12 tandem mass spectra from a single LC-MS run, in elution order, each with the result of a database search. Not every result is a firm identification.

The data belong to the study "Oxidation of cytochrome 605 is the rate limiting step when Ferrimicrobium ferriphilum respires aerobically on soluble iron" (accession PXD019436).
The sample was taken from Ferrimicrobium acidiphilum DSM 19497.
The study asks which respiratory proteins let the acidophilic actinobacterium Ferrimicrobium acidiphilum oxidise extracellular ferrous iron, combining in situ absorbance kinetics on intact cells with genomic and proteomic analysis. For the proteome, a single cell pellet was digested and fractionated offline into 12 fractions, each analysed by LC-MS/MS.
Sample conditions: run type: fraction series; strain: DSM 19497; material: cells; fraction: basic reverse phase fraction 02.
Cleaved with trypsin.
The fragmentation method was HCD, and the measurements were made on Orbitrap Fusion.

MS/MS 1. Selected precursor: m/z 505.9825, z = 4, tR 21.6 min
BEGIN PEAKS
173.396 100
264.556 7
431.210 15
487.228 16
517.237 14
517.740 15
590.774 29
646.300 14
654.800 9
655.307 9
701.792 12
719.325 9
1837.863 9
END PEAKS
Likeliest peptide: ARSDGPEQFGDSGSSDRPR (probable, 90%)
Mass error: +0.7 ppm
Order not fixed by the main ion series: A1-G5, G10-D11, S12-R19
Peak labels:
  431.21 y8^2
  487.23 b5
  517.24 y10^2
  517.74 y10^2 iso1
  590.77 y11^2
  654.80 y12^2
  655.31 y12^2 iso1
  719.33 y13^2

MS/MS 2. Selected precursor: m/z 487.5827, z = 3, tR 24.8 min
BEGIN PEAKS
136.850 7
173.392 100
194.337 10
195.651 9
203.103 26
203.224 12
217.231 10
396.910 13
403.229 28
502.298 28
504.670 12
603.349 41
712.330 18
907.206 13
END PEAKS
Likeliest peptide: ELRDESQTVIDR (probable, 90%)
Mass error: -0.3 ppm
Order not fixed by the main ion series: E1-Q7, I10-R12
Peak labels:
  403.23 y3
  502.30 y4
  603.35 y5
  712.33 b6-18

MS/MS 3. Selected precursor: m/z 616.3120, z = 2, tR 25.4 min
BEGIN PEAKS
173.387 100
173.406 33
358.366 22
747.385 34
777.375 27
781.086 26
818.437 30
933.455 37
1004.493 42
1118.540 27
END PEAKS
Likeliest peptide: INADATGEELAK (probable, 90%)
Mass error: +0.2 ppm
Order not fixed by the main ion series: T6-K12
Peak labels:
  747.39 y7
  818.44 y8
  933.46 y9
  1004.49 y10
  1118.54 y11

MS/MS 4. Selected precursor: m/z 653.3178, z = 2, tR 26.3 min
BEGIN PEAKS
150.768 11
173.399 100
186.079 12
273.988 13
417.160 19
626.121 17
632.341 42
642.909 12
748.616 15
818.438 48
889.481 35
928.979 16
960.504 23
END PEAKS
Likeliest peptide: TDEAASVGIDATR (probable, 90%)
Mass error: +0.2 ppm
Order not fixed by the main ion series: T1-E3, S6-V7, G8-R13
Peak labels:
  417.16 b4
  632.34 y6
  818.44 y8
  889.48 y9
  960.50 y10

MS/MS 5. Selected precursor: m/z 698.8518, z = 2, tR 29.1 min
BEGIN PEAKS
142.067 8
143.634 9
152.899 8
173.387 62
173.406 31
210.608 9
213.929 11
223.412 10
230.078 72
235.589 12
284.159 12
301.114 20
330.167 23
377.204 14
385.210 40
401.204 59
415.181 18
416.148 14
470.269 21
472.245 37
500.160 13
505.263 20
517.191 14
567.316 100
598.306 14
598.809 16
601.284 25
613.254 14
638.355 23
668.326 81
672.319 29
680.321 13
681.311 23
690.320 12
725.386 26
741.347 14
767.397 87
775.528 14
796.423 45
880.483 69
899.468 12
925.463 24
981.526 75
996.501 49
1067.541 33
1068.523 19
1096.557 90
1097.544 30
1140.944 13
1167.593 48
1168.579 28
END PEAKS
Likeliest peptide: (+27.99)-TSIAAEASAPPPEK (probable, 90%)
Mass error: +0.6 ppm
Order not fixed by the main ion series: T1-I3, P10-K14
Peak labels:
  330.17 b3
  385.21 internal IAAE
  401.20 b4
  472.25 b5
  567.32 y5
  601.28 b6
  638.36 y6
  672.32 b7
  725.39 y7
  741.35 b8-18
  796.42 y8
  925.46 y9
  996.50 y10
  1067.54 y11

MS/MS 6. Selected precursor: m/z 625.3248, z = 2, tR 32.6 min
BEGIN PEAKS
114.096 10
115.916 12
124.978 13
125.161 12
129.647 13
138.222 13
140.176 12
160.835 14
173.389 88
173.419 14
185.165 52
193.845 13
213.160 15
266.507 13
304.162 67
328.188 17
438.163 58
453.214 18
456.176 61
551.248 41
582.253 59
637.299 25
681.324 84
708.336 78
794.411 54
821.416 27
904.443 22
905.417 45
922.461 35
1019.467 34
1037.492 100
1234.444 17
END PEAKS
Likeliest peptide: IVDTLASW(+31.99)GQK (probable, 85%)
Mass error: +0.0 ppm
Order not fixed by the main ion series: I1-V2, S7-K11
Peak labels:
  185.17 a2
  213.16 b2
  328.19 b3
  637.30 y5
  708.34 y6
  821.42 y7
  904.44 y8-18
  922.46 y8
  1037.49 y9

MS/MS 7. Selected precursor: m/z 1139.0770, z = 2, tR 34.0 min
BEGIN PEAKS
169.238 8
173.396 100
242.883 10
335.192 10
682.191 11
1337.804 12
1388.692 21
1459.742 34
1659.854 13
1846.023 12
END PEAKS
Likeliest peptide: STISTGATVATSSSSGYGTILTSK (possible, 60%)
Peak labels:
  335.19 y3
  1388.69 y14
  1459.74 y15
  1659.85 y17

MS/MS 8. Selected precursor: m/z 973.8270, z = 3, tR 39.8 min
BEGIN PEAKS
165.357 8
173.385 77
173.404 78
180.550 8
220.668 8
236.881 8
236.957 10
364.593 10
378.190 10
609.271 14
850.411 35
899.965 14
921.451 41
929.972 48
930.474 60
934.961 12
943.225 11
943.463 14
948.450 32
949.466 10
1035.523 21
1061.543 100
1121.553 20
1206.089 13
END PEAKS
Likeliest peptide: RAGQASFTQ(+0.98)LPPLSGSAQSIAGLAC(+57.02)QSSK (possible, 40%); else RAGQ(+0.98)ASFTQLPPLSGSAQSIAGLAC(+57.02)QSSK (possible, 40%)
The doubt is over which residue is modified.
Peak labels under the best match:
  609.27 y5
  850.41 y8
  899.97 b18^2
  921.45 y9
  929.97 y19^2
  930.47 y19^2 iso1
  934.96 b19-17^2
  943.46 b19^2
  948.45 b9
  1035.52 b21^2
  1061.54 b10
  1121.55 y11

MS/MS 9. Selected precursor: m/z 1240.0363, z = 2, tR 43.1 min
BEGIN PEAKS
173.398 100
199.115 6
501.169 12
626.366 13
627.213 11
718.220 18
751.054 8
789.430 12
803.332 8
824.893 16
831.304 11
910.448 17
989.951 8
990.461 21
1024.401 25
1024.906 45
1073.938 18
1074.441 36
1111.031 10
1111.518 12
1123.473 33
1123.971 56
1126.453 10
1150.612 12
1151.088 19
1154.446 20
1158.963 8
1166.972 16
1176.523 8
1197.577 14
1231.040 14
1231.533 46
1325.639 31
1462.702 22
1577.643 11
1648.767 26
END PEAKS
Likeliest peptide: C(+39.99)DELC(+57.02)GIWHGAMYNYGHVVSK (likely, 70%)
Peak labels:
  501.17 b4
  626.37 y6
  718.22 b6
  789.43 y7
  824.89 y14^2
  831.30 b7
  989.95 y17^2
  1024.40 b17^2
  1024.91 b17^2 iso1
  1073.94 b18^2
  1074.44 b18^2 iso1
  1111.03 y19^2
  1123.47 b19^2
  1123.97 b19^2 iso1
  1126.45 a9
  1154.45 b9
  1166.97 b20^2
  1197.58 y10
  1231.04 parent-18^2
  1231.53 parent-17^2
  1325.64 y12
  1462.70 y13
  1648.77 y14

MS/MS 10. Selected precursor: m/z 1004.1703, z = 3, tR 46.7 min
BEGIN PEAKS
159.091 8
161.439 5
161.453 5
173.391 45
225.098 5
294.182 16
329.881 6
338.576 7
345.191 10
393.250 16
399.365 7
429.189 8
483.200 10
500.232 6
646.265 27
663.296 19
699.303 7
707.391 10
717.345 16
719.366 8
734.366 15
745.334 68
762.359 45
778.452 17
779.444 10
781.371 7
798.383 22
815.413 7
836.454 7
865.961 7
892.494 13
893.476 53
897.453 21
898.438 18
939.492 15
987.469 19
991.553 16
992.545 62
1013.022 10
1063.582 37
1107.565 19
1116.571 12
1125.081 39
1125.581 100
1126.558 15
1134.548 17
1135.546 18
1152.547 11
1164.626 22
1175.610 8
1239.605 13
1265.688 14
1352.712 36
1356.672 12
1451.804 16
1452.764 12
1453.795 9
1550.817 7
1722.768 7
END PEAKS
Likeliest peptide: ANWGAYVPGAFPDNVVSTTAVN(+0.98)ANTVVFK (probable, 90%); else ANWGAYVPGAFPDNVVSTTAVNAN(+0.98)TVVFK (unlikely, 10%)
The doubt is over which residue is modified.
Mass error: +0.6 ppm
Order not fixed by the main ion series: A1-G4, P8-A10, P12-N14, A23-V26, F28-K29
Peak labels under the best match:
  159.09 imm(W)
  294.18 y2
  393.25 y3
  429.19 b4
  483.20 b5-17
  500.23 b5
  646.27 b6-17
  663.30 b6
  734.37 a7
  745.33 b7-17
  762.36 b7
  778.45 y7
  893.48 y8
  898.44 b9-18
  987.47 b10
  992.55 y9
  1063.58 y10
  1116.57 y22-17^2
  1125.08 y22^2
  1125.58 y22^2 iso1
  1134.55 b11
  1135.55 b11 iso1
  1164.63 y11
  1265.69 y12
  1352.71 y13
  1550.82 y15

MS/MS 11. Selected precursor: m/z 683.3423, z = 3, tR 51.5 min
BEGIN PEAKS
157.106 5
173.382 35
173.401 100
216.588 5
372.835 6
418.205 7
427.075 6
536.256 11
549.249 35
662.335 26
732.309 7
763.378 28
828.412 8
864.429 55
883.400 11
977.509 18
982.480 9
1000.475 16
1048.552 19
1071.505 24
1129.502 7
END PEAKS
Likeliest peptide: LGEVGN(+0.98)GWSVAITTLMNER (probable, 90%)
Mass error: +0.3 ppm
Order not fixed by the main ion series: L1-V10, N17-R19
Peak labels:
  418.21 y3
  549.25 y4
  662.34 y5
  763.38 y6
  864.43 y7
  883.40 b9-18
  977.51 y8
  982.48 b10-18
  1000.48 b10
  1048.55 y9
  1071.51 b11

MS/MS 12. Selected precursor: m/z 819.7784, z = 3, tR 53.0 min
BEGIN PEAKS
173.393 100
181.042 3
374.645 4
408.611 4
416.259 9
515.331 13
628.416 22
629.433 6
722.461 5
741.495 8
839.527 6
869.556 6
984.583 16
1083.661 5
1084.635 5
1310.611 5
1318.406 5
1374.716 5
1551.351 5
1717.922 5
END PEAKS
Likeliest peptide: GEGTTLTLADGSSLAVDQIIVAIGR (probable, 90%)
Mass error: +0.5 ppm
Order not fixed by the main ion series: G1-A15, A22-R25
Peak labels:
  416.26 y4
  515.33 y5
  628.42 y6
  741.50 y7
  869.56 y8
  984.58 y9
  1083.66 y10